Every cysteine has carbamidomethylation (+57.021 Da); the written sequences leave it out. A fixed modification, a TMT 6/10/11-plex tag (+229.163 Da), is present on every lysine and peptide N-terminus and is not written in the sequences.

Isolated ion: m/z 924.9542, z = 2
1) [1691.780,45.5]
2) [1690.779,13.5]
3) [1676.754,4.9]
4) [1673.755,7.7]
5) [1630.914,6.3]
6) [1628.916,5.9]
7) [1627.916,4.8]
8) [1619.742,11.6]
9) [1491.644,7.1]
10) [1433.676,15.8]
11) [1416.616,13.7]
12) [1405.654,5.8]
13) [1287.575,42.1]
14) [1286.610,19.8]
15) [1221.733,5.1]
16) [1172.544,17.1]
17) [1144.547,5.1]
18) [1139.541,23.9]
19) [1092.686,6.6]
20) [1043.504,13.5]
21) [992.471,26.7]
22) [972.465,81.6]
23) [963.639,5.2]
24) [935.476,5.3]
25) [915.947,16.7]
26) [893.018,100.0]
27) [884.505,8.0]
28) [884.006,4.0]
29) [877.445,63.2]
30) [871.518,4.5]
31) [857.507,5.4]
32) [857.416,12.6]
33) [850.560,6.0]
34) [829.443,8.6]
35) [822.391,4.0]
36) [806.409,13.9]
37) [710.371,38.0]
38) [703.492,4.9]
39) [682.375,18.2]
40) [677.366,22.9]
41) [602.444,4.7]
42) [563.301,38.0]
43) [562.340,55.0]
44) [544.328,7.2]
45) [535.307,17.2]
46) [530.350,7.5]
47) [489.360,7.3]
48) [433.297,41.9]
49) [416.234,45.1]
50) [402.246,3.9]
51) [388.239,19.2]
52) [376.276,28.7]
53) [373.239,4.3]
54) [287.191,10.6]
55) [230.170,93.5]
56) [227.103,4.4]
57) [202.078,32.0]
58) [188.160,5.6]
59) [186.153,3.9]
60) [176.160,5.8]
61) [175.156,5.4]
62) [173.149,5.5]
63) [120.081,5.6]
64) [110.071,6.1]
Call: GEFFFDAEDEGK
Posterior probability: 99%
Modifications: only the fixed ones
Formula: C79[13C]8H123N15[15N]2O27
Monoisotopic mass: 1847.8983 Da
Matched intensity: 67%
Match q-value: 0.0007
From protein: Aldo/keto reductase (EU348_15605, A0A411DQ77)
Observed mass: 1847.894 Da
Peak annotations:
  120.081 immonium F
  230.170 whole tag
  287.191 b1
  376.276 y1
  388.239 a2
  416.234 b2
  433.297 y2
  535.307 a3
  544.328 y3-H2O
  562.340 y3
  563.301 b3
  677.366 y4
  682.375 a4
  710.371 b4
  806.409 y5
  877.445 y6
  915.947 precursor-H2O^2
  972.465 b6
  992.471 y7
  1043.504 b7
  1139.541 y8
  1144.547 a8
  1172.544 b8
  1286.610 y9
  1287.575 b9
  1416.616 b10
  1433.676 y10

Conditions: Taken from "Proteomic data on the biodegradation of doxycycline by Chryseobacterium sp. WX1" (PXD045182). The sample originates from Chryseobacterium sp. P567. Experimental condition: strain: WX1; material: cells; time: 24 h; medium: doxycycline degradation medium. Proteins were digested with trypsin. Spectra from Orbitrap Exploris 480, fragmentation method HCD.